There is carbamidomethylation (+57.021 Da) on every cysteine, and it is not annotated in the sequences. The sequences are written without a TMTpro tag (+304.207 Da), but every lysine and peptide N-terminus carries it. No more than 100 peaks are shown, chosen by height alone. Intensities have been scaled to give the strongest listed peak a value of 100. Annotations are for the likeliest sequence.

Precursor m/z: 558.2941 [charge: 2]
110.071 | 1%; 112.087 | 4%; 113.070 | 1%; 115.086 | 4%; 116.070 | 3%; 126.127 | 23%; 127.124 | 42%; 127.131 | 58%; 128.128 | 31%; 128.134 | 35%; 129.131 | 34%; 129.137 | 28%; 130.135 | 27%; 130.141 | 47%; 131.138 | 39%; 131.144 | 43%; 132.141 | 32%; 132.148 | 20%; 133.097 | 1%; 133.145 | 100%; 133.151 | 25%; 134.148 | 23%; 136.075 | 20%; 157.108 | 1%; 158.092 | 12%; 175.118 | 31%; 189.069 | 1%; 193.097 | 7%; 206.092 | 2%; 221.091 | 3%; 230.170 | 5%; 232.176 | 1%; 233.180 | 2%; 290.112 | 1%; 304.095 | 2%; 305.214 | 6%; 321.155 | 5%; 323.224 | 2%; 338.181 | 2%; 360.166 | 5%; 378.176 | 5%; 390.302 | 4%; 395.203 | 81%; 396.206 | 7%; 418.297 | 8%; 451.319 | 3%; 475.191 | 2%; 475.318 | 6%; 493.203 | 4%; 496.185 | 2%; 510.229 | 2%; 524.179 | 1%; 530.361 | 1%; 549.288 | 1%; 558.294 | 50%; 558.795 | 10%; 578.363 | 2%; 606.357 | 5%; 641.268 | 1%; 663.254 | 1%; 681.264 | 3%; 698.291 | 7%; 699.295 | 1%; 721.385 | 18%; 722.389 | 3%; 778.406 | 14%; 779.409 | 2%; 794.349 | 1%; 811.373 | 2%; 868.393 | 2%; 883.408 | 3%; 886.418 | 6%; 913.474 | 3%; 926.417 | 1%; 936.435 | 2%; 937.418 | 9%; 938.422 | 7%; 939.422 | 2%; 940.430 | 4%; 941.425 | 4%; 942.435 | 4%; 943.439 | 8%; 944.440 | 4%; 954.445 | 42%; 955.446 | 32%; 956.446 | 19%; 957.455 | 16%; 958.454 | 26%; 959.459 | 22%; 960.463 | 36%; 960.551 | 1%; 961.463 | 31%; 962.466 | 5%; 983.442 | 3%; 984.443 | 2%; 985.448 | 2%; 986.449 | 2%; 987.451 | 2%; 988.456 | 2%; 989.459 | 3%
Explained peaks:
immonium R-NH3	112.087
reporter ion	126.127
reporter ion	127.124
reporter ion	127.131
reporter ion	128.128
reporter ion	128.134
reporter ion	129.131
reporter ion	129.137
reporter ion	130.135
reporter ion	130.141
reporter ion	131.138
reporter ion	131.144
reporter ion	132.141
reporter ion	132.148
reporter ion	133.145
reporter ion	133.151
reporter ion	134.148
immonium Y	136.075
y1-H2O	157.108
y1-NH3	158.092
y1	175.118
int GM	189.069
int GY-CO	193.097
int GY	221.091
int GMD	304.095
intact tag	305.214
y2-NH3	321.155
y2	338.181
y3-NH3	378.176
a1	390.302
y3	395.203
y3 M+1	396.206
b1	418.297
b2	475.318
y4-NH3	493.203
y4	510.229
precursor-H2O^2	549.288
precursor^2	558.294
precursor^2 M+1	558.795
a3	578.363
b3	606.357
y5	641.268
y6-NH3	681.264
y6	698.291
y6 M+1	699.295
b4	721.385
b4 M+1	722.389
b5	778.406
b5 M+1	779.409
Best hit: LGMDGYR
Estimated confidence: very high
Runners-up: n/a
Modifications: only the fixed ones | Precursor error: -2.6 ppm | Share of listed intensity explained: 73% | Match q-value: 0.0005 | From protein: Lysozyme C (LYZ, P61626) | Measured neutral mass: 1114.574 Da | Residues the ladder does not order: none

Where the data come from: The sample material stems from Homo sapiens. For digestion, trypsin was used. Mass spectrometer: Orbitrap Exploris 480. Fragmentation method: HCD.